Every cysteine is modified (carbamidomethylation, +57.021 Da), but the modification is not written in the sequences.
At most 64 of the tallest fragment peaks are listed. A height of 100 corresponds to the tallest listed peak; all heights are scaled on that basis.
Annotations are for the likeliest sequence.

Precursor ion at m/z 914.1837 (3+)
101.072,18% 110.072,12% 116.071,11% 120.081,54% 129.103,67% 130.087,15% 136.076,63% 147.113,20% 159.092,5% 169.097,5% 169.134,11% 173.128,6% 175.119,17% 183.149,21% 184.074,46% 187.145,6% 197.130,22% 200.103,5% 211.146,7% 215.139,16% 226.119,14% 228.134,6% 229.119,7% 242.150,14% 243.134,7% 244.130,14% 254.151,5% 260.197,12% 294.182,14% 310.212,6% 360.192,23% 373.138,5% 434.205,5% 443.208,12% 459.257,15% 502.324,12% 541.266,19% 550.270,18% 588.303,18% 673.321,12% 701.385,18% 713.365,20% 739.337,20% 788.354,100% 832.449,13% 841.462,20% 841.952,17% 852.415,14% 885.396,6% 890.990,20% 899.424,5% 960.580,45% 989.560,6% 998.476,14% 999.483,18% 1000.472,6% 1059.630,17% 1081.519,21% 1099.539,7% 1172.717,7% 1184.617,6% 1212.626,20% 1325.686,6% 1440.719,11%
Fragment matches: 147.113 [y1]; 260.197 [y2]; 187.145 [y3 2+]; 502.324 [y4]; 960.580 [y8]; 1059.630 [y9]; 1172.717 [y10]; 673.321 [b7]; 788.354 [b8]; 885.396 [b9]; 443.208 [b9 2+]; 998.476 [b10]; 1099.539 [b11]; 550.270 [b11 2+]; 1212.626 [b12]; 1325.686 [b13]; 1440.719 [b14]; 841.462 [b16 2+]; 890.990 [b17 2+]; 129.103 [y1-H2O]; 130.087 [y1-NH3]; 434.205 [b9-H2O 2+]; 1081.519 [b11-H2O]; 541.266 [b11-H2O 2+]; 832.449 [b16-H2O 2+]; 169.134 [VP-CO internal]; 183.149 [PI-CO internal]; 197.130 [VP internal]; 211.146 [PI internal]; 215.139 [IT internal]; 229.119 [LD internal]; 243.134 [EL internal]; 244.130 [DK internal]; 310.212 [LVP internal]; 360.192 [PVY internal]; 459.257 [VPVY internal]; 588.303 [PVYVE internal]; 701.385 [PVYVEL internal]; 136.076 [imm. Y]
Rank 1: ADRGSSVDPITLLDKLVPVYVELLK, probability 0.99
Molecular formula: C125H210N30O38; Precursor error: -4.7 ppm; Cleavages seen: 15 of 24; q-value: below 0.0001; Organism: Neurospora crassa; Measured neutral mass: 2739.529 Da

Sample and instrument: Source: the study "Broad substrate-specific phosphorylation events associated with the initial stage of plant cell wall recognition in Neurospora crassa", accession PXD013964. The biological source of the sample is Neurospora crassa. Recorded for this sample: strain: FGSC 2489; genotype: wild type; medium: Vogel's salts, pre-grown on 2% sucrose; treatment: D-galacturonic acid + L-rhamnose; dose: 1 mM each; time: 2 minute. The enzyme used for digestion was trypsin. Data acquired on Q Exactive.